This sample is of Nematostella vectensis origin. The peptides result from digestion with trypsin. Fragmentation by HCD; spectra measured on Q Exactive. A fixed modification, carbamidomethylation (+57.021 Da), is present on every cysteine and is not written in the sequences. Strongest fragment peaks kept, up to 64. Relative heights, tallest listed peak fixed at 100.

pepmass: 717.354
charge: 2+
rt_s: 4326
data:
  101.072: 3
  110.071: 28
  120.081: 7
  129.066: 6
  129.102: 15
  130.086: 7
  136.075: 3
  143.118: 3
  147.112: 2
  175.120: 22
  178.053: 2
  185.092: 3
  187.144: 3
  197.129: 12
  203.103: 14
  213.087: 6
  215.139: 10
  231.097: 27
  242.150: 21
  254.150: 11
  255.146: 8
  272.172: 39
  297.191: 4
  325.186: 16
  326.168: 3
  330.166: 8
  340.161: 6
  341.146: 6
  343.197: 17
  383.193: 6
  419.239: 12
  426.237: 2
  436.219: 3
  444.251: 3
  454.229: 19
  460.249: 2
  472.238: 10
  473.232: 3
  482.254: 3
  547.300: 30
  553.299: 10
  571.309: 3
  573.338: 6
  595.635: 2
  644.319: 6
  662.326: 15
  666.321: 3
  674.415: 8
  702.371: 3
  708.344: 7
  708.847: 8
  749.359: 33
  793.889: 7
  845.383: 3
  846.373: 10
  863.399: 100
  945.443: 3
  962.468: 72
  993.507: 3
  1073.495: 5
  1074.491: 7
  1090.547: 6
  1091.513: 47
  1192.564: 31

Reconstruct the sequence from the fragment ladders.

Precursor: m/z 717.354; charge: 2+; neutral mass: 1432.693 Da.

Here is the y series, read from the C-terminus and starting from water plus a proton (19.018):
y1 175.120: +156.102 = R
y2 272.172: +97.052 = P
y3 419.239: +147.067 = F
y4 547.300: +128.061 = Q
y5 662.326: +115.026 = D
y6 749.359: +87.033 = S
y7 863.399: +114.040 = N
y8 962.468: +99.069 = V
y9 1091.513: +129.045 = E
y10 1192.564: +101.051 = T
Subtracting the last y ion from MH+: 241.14 = a gap (could be L/I + Q, in either order)

b fragments, read from the N-terminus, starting with one proton (1.007):
b(n) 129.066: +128.059 = a gap (could be Q, or A + G, in either order)
b(n) 242.150: +113.084 = L/I
b(n) 343.197: +101.047 = T
b(n) 472.238: +129.041 = E
b(n) 571.309: +99.071 = V

Combined: (128.059 Da)LTEVNSDQFPR. These steps give only the mass of each gap. L is written for L/I.

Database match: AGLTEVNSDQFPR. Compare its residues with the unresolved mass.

Gap 128.059 -> AG (128.059)
Calculated mass 1432.695 Da; observed 1432.693 Da.

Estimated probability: 99%
Peaks accounted for:
mz,ion
101.072,a2
120.081,immonium F
129.066,b2
175.120,y1
187.144,LT-CO internal
197.129,LT-H2O internal
203.103,TE-CO internal
213.087,TE-H2O internal
215.139,LT internal
231.097,TE internal
242.150,b3
255.146,y2-NH3
272.172,y2
325.186,b4-H2O
330.166,TEV internal
343.197,b4
419.239,y3
454.229,b5-H2O
472.238,b5
547.300,y4
553.299,b6-H2O
571.309,b6
644.319,y5-H2O
662.326,y5
708.344,prec-H2O++
708.847,prec-NH3++
749.359,y6
845.383,y7-H2O
846.373,y7-NH3
863.399,y7
945.443,y8-NH3
962.468,y8
1073.495,y9-H2O
1074.491,y9-NH3
1091.513,y9
1192.564,y10